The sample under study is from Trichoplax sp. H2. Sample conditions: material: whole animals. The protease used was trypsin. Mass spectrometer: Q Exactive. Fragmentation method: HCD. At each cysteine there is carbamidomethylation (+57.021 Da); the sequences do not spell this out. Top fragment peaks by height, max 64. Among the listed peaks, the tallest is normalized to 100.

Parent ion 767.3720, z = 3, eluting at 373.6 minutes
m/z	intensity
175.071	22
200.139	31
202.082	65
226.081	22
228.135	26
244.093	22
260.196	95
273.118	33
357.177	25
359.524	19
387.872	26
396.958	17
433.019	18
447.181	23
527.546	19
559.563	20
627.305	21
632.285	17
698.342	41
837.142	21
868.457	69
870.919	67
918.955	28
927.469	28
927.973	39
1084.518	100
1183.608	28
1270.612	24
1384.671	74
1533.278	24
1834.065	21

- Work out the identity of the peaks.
  260.196 is y2+ | 627.305 is y5+ | 698.342 is y6+ | 868.457 is y8+ | 1084.518 is y10+ | 1183.608 is y11+ | 1270.612 is y12+ | 1384.671 is y13+ | 870.919 is y16++ | 927.469 is y17++ | 175.071 is b2+ | 447.181 is b5+ | 918.955 is y17-NH3++ | 244.093 is b3-H2O+ | 200.139 is int(NI-CO) | 202.082 is int(SN) | 228.135 is int(NI) | 273.118 is int(SNA) | 357.177 is int(LEN) | 927.973 is y17++ isotope

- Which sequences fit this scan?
  SSSNALENINSVSEGIAHDDLK, probability 99%

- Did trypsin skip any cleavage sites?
  None present.

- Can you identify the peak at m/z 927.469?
  m/z 927.469 is due to y17++, that is, the last 17 residues (LENINSVSEGIAHDDLK), charge 2+.

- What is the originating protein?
  Nucleolar protein 56 (TRIADDRAFT_28215, B3S2U4, Trichoplax adhaerens), residues 54 to 75.